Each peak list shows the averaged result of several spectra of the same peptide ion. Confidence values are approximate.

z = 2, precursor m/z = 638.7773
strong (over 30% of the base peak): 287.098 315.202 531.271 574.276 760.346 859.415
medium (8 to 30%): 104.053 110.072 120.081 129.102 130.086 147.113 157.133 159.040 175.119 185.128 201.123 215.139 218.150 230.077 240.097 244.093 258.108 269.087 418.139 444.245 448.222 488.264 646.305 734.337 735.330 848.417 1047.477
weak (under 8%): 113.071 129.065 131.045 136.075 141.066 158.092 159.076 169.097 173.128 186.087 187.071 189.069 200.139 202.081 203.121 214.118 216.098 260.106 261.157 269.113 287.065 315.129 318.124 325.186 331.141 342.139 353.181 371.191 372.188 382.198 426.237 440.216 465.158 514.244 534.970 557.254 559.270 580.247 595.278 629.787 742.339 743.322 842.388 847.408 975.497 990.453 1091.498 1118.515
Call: [+43.0058]-DAGMVNSDEPAK (confident)
Modified residues: carbamylation on the N-terminus
Theoretical neutral mass: 1275.5401 Da
Intensity explained: 53%
Bonds covered: 11 of 11
Taxon: Escherichia coli
Order taken from the database: none
Fragment assignments: 287.098 is b3, 760.346 is y7, 315.202 is y3, 859.415 is y8, 230.077 is b2, 129.102 is y1-H2O, 147.113 is y1, 218.150 is y2, 418.139 is b4, 646.305 is y6, 269.087 is b3-H2O, 104.053 is immonium M, 130.086 is y1-NH3, 159.040 is b1, 1047.477 is y10, 444.245 is y4, 201.123 is y2-NH3, 743.322 is y7-NH3, 426.237 is y4-H2O, 990.453 is y9, 131.045 is a1, 260.106 is internal AGM, 202.081 is a2, 842.388 is y8-NH3, 559.270 is y5, 200.139 is y2-H2O, 169.097 is internal PA, 129.065 is internal AG, 742.339 is y7-H2O, 1118.515 is y11, 189.069 is internal GM, 214.118 is internal VN

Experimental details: The material is from Escherichia coli. Fragmentation by HCD.